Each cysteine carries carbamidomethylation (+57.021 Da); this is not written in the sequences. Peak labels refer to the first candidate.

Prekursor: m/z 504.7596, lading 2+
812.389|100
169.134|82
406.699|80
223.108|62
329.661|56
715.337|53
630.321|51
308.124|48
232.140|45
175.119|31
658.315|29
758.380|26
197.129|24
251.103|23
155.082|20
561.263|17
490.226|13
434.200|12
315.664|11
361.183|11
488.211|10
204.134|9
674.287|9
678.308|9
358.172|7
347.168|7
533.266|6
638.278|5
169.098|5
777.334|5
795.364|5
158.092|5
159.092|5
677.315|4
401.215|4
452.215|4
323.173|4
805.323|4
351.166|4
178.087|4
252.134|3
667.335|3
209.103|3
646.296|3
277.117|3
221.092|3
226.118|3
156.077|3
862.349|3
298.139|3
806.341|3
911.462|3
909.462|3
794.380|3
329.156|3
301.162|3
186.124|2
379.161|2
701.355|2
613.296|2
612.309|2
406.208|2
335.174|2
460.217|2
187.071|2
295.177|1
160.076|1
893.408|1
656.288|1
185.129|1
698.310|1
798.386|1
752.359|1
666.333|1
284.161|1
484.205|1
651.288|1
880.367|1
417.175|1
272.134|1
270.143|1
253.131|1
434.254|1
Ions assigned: y1 +R at 175.119, y3 +AD at 361.183, y4 +E at 490.226, y5 +A at 561.263, y6 +P at 658.315, y6^2 at 329.661, y7 +G at 715.337, y7^2 at 358.172, y8 +P at 812.389, y8^2 at 406.699, y9 +V at 911.462, b2 +PV at 197.129, y1-NH3 at 158.092, y2-H2O at 272.134, y7-NH3 at 698.310, y8-H2O at 794.380, y8-NH3 at 795.364, b7-H2O at 630.321, a2 at 169.134, PG internal at 155.082, PA internal at 169.098, AD internal at 187.071, GPA internal at 226.118, PGP internal at 252.134, PAE internal at 298.139, PGPA internal at 323.173, PGPAE internal at 452.215, PAEAD internal at 484.205
Top candidate: PVPGPAEADR
Confidence: very strong, 99%
Lower-ranked matches: none
Intensity explained: 62%; Bonds covered: 8 of 9; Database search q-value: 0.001; From protein: DUF4177 domain-containing protein (SPO2848, Q5LPK0); Taxon: Ruegeria pomeroyi; Order not fixed by the main ion series: A8-D9

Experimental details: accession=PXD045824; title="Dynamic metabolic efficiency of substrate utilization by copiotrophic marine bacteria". The study's record names Alteromonas macleodii and Ruegeria pomeroyi DSS-3. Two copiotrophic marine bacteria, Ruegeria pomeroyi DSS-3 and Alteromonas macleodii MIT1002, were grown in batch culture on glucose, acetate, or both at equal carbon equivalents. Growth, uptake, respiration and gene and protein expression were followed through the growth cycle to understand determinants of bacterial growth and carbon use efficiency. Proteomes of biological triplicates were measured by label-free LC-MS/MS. Recorded for this sample: strain: DSS-3; material: cells; medium: acetate. The digesting enzyme was trypsin. Run on Orbitrap Fusion.